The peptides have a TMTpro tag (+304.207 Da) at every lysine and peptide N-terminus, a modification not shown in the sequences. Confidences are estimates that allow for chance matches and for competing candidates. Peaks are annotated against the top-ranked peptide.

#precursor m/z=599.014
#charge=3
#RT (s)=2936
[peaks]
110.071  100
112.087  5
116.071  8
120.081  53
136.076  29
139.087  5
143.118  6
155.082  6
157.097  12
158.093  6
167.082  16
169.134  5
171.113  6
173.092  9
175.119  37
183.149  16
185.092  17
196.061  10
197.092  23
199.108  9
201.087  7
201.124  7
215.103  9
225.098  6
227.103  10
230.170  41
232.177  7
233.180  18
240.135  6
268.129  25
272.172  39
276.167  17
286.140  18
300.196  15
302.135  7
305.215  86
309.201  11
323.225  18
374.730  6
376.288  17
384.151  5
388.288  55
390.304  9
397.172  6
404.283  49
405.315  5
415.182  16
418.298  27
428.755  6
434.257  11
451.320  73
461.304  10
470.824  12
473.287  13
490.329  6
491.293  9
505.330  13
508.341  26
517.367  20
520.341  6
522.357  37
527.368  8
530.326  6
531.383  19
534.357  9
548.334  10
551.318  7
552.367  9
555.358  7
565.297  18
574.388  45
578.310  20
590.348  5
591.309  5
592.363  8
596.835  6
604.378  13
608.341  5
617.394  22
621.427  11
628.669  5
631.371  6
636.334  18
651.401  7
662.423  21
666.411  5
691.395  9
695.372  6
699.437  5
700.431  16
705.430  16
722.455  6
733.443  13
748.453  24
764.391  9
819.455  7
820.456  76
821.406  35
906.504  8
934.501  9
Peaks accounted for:
m/z 305.22: cleaved tag
m/z 374.73: y4^2
m/z 434.26: b1
m/z 451.32: y1
m/z 505.33: y2-NH3
m/z 522.36: y2
m/z 565.30: b2
m/z 608.34: a3
m/z 636.33: b3
m/z 651.40: y3
m/z 748.45: y4
m/z 764.39: b4
m/z 906.50: a6
m/z 934.50: b6
Plausible peptides:
- EMAQGLLPEAK (confident)
Molecular formula: C67[13C]14H137N15[15N]4O23S; Theoretical neutral mass: 1794.0207 Da; Intensity explained: 19%; Source protein: Integrator complex subunit 11 (INTS11, Q5TA45); Stretches of unproven order: G5-L6

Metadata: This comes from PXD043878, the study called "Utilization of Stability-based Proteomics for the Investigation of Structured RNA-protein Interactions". The sample analysed here came from Homo sapiens. Conditions of this sample: strain: LNCaP; material: nuclear lysate. Peptides were generated by digestion with trypsin. The instrument was Orbitrap Exploris 480, and the fragmentation method was HCD.